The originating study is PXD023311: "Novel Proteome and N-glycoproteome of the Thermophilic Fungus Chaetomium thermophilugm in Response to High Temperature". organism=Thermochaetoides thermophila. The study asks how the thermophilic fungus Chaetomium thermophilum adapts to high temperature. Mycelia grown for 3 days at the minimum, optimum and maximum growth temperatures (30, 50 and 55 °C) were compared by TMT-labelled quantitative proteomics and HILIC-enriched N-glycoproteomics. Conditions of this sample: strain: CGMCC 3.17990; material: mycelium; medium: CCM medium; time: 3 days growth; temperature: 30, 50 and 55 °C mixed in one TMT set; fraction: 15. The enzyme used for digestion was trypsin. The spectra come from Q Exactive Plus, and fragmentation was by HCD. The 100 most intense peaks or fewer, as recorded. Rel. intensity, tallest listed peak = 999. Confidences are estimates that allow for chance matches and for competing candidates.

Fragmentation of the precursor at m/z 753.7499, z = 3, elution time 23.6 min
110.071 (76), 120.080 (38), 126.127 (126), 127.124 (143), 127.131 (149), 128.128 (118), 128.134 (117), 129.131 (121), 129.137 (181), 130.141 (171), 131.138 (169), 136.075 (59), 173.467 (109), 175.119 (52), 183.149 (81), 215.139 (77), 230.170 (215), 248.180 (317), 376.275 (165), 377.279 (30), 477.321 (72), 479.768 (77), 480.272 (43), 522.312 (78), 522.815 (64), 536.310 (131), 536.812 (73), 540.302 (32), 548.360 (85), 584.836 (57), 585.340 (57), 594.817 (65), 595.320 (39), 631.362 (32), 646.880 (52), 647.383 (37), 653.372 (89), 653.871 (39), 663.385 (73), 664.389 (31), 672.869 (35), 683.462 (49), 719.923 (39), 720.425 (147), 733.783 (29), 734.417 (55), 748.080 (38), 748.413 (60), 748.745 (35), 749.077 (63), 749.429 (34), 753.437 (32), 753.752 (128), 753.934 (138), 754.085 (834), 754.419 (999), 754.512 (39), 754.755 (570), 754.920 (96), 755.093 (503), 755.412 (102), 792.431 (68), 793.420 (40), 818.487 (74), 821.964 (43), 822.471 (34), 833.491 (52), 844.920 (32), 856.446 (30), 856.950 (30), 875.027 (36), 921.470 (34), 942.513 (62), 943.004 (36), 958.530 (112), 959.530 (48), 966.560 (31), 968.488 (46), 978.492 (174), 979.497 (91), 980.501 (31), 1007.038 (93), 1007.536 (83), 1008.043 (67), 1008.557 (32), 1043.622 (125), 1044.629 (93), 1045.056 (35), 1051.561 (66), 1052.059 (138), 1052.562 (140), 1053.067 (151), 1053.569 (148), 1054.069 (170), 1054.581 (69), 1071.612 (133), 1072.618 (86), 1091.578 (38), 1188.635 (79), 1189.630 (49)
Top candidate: [TMT6plex]-RVEWTGIPIGEEDATK[TMT6plex]
Match probability: 99%
Other contenders: -
Chemical formula: C95[13C]8H165N23[15N]2O31 | Calculated mass: 2258.2312 Da | Share of listed intensity explained: 39% | Bonds covered: 10 of 15 | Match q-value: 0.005 | Species: Chaetomium thermophilum | Precursor neutral mass: 2258.228 Da | Cleavage: one end was not made by the enzyme | Stretches of unproven order: R1-G6
Fragment annotation: reporter ion at 126.127; reporter ion at 127.124; reporter ion at 127.131; reporter ion at 128.128; reporter ion at 128.134; reporter ion at 129.131; reporter ion at 129.137; reporter ion at 130.141; reporter ion at 131.138; tag ion at 230.170; y1 at 376.275; y1 M+1 at 377.279; y2 at 477.321; b6 2+ at 479.768; b6 2+ M+1 at 480.272; b7 2+ at 536.310; b7 2+ M+1 at 536.812; y3 at 548.360; b8 2+ at 584.836; b8 2+ M+1 at 585.340; y9 2+ at 594.817; y9 2+ M+1 at 595.320; y4 at 663.385; y4 M+1 at 664.389; b11 2+ at 734.417; prec-NH3 3+ at 748.080; prec-NH3 3+ M+1 at 748.413; prec-NH3 3+ M+2 at 748.745; prec-NH3 3+ M+3 at 749.077; prec 3+ at 753.752; y5 at 792.431; b13 2+ at 856.446; b13 2+ M+1 at 856.950; y6 at 921.470; b6 at 958.530; b6 M+1 at 959.530; y7 at 978.492; y7 M+1 at 979.497; y7 M+2 at 980.501; a7 at 1043.622; a7 M+1 at 1044.629; b7 at 1071.612; b7 M+1 at 1072.618; y8 at 1091.578; y9 at 1188.635; y9 M+1 at 1189.630